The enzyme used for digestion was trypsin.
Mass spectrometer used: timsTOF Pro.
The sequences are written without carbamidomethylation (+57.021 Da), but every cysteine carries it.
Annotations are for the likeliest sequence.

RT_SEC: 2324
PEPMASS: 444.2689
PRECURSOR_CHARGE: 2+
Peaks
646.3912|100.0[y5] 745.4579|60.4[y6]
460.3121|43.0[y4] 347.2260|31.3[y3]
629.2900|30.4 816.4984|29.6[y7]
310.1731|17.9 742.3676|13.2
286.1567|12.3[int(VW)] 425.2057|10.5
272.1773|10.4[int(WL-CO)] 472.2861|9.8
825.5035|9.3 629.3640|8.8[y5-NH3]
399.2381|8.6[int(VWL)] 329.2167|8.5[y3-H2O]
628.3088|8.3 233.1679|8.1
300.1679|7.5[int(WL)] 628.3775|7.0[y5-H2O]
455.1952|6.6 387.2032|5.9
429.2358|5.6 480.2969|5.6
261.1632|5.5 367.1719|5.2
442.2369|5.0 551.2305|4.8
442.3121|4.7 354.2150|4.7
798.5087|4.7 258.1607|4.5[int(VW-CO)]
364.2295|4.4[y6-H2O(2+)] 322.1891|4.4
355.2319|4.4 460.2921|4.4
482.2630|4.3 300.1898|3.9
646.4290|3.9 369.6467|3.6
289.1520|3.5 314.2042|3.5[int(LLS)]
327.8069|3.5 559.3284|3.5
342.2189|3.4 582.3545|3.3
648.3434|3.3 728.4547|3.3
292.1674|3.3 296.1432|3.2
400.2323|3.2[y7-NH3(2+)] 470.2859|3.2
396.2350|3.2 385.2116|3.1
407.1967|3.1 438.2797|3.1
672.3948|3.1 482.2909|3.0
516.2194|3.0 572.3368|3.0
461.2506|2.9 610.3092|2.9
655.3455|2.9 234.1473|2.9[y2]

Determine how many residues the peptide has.
It contains 8 residues.

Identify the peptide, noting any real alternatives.
  AAVWLLSK, very high

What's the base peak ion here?
Peak m/z 646.3912 -> y5: the last 5 residues (WLLSK), charge 1+.

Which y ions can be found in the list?
y2, y3, y4, y5, y6 and y7.

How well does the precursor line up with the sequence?
Calc. m/z 444.2711, error -4.9 ppm.